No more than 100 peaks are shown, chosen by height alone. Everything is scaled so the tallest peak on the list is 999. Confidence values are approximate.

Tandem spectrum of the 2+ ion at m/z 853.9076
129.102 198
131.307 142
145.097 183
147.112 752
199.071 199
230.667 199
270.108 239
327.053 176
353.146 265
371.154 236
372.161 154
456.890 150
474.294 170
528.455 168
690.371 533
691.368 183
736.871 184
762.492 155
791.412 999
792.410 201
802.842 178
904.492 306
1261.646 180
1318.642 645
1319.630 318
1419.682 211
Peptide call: ESATGGGDQLTSEDLVK 0.99
Matched intensity: 71% | Bond coverage: 8 of 16 | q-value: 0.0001 | Protein: Fatty acid synthase (TRIADDRAFT_31339, B3S912) | Protein positions: 2142-2158 | Order not shown by the fragments: E1-A3, G6-Q9, S12-E13, D14-V16
Marked peaks:
y1-H2O: 129.102
y1: 147.112
b2-H2O: 199.071
b3-H2O: 270.108
b4-H2O: 371.154
y4: 474.294
y6: 690.371
y6 isotope: 691.368
y15-H2O++: 736.871
y7: 791.412
y7 isotope: 792.410
y8: 904.492
y12: 1261.646
y13: 1318.642
y14: 1419.682

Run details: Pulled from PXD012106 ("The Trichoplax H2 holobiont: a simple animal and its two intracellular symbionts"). This sample is of Trichoplax sp. H2 origin. Experimental condition: material: whole animals. The proteins had been digested by trypsin. Note that the data were acquired on Q Exactive with HCD fragmentation.